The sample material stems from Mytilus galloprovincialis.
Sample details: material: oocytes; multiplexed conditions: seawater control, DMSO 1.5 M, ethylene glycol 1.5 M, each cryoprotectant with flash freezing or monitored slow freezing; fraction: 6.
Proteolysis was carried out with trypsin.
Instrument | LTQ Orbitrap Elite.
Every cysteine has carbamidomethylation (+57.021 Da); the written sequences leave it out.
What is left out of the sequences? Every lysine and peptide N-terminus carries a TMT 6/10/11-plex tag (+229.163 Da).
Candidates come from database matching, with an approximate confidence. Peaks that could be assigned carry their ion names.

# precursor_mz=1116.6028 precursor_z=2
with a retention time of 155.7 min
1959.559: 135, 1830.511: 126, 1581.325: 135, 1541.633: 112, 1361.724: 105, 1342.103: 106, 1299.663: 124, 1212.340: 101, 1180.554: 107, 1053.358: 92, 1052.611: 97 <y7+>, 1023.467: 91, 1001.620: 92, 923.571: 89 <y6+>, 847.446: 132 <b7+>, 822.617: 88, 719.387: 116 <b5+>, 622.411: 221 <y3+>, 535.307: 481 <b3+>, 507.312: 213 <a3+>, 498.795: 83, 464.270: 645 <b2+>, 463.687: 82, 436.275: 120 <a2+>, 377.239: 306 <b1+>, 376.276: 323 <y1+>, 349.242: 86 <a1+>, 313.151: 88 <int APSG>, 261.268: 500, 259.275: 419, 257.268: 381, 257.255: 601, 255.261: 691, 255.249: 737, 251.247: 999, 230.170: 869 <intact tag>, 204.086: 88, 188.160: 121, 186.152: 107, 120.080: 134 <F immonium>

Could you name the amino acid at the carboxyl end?
That is lysine (K).

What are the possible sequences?
FSAPSGAFGEESTIFVK
Match confidence: 99%
Other contenders: -

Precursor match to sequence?
Calc. m/z 1116.6013, error +1.4 ppm.

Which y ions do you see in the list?
y1, y3, y6 and y7.

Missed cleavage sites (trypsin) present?
No, none.

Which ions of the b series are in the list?
b1, b2, b3, b5 and b7.